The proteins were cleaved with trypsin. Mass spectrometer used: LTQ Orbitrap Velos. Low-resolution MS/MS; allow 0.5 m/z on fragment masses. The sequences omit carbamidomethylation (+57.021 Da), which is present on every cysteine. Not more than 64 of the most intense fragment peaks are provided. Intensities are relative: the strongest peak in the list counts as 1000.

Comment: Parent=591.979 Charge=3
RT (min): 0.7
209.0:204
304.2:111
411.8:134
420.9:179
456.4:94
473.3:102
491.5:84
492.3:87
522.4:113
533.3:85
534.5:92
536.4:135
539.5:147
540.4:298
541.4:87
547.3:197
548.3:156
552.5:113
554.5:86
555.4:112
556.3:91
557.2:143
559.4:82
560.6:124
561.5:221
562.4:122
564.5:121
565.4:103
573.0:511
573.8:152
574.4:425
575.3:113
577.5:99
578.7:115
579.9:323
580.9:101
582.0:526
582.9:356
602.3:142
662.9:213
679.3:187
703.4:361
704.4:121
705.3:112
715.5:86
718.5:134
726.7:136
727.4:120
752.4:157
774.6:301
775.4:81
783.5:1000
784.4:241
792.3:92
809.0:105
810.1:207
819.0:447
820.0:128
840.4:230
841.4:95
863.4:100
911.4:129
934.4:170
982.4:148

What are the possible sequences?
HALQTQIAAHTEQVAR - 99%

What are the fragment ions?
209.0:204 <b2>
304.2:111 <none>
411.8:134 <none>
420.9:179 <none>
456.4:94 <y8++>
473.3:102 <y4>
491.5:84 <none>
492.3:87 <none>
522.4:113 <none>
533.3:85 <none>
534.5:92 <none>
536.4:135 <b10++>
539.5:147 <none>
540.4:298 <none>
541.4:87 <none>
547.3:197 <none>
548.3:156 <none>
552.5:113 <none>
554.5:86 <none>
555.4:112 <none>
556.3:91 <none>
557.2:143 <none>
559.4:82 <none>
560.6:124 <none>
561.5:221 <none>
562.4:122 <none>
564.5:121 <none>
565.4:103 <none>
573.0:511 <none>
573.8:152 <none>
574.4:425 <none>
575.3:113 <none>
577.5:99 <none>
578.7:115 <none>
579.9:323 <none>
580.9:101 <none>
582.0:526 <none>
582.9:356 <none>
602.3:142 <y5>
662.9:213 <y12++>
679.3:187 <b6>
703.4:361 <y6>
704.4:121 <y6 isotope>
705.3:112 <none>
715.5:86 <b13++>
718.5:134 <none>
726.7:136 <none>
727.4:120 <none>
752.4:157 <none>
774.6:301 <none>
775.4:81 <none>
783.5:1000 <y14++>
784.4:241 <none>
792.3:92 <b7>
809.0:105 <none>
810.1:207 <none>
819.0:447 <y15++>
820.0:128 <none>
840.4:230 <y7>
841.4:95 <y7 isotope>
863.4:100 <b8>
911.4:129 <y8>
934.4:170 <b9>
982.4:148 <y9>

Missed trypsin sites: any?
Count: 0.

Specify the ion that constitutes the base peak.
m/z 783.5 is assigned as y14++, that is, the last 14 residues (LQTQIAAHTEQVAR), charge 2+.

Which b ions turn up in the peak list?
b2, b6, b7, b8, b9, b10 and b13.

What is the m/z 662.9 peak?
The ion y12++ gives the peak at m/z 662.9; it corresponds to the last 12 residues (TQIAAHTEQVAR), charge 2+.